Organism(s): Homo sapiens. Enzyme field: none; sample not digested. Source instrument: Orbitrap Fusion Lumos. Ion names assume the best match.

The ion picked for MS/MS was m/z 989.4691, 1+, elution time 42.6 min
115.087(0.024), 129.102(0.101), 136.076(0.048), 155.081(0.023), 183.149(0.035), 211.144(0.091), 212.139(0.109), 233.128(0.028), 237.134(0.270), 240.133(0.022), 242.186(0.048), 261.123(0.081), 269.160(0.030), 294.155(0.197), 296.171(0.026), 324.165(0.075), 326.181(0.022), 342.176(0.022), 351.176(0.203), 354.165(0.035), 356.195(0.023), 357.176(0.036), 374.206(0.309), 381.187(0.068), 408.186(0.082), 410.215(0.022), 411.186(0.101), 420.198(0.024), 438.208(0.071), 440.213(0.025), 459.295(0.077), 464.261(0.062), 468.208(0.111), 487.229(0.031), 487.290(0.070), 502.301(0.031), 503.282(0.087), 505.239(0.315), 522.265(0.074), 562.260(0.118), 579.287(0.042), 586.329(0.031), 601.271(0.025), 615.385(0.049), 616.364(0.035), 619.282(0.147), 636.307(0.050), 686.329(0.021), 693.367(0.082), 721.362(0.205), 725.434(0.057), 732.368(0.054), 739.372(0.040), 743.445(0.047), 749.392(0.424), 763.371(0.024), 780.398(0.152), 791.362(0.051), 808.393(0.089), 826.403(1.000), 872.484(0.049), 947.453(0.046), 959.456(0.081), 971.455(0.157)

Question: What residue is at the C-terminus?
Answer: Tyrosine [Y].

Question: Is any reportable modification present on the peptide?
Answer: Yes. Modification(s): cyclisation to pyroglutamate on the N-terminus.

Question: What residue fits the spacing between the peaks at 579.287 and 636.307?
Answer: The difference is 57.020, which corresponds to glycine (G), residue mass 57.021.

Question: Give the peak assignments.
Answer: {"136.076": "imm(Y)", "354.165": "b(3)", "357.176": "internal EIGG", "411.186": "b(4)", "440.213": "a(5)", "468.208": "b(5)", "505.239": "y(4)-17", "522.265": "y(4)", "562.260": "y(5)-17", "579.287": "y(5)", "619.282": "y(6)-17", "636.307": "y(6)", "693.367": "a(7)", "721.362": "b(7)", "732.368": "y(7)-17", "749.392": "y(7)", "780.398": "a(8)", "791.362": "b(8)-17", "808.393": "b(8)", "971.455": "prec-18"}

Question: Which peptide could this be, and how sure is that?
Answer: (pyro)-QEIGGPRSY (99%)

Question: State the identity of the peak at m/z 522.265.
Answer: The identity of the m/z 522.265 peak is y(4): the last 4 residues (PRSY), charge 1+.

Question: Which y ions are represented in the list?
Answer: y4, y5, y6 and y7.

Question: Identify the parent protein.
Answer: Alpha-galactosidase A (GLA, P06280), residues 357 to 365.

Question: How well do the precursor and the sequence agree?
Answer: Theoretical m/z = 989.4687, thus error = +0.4 ppm.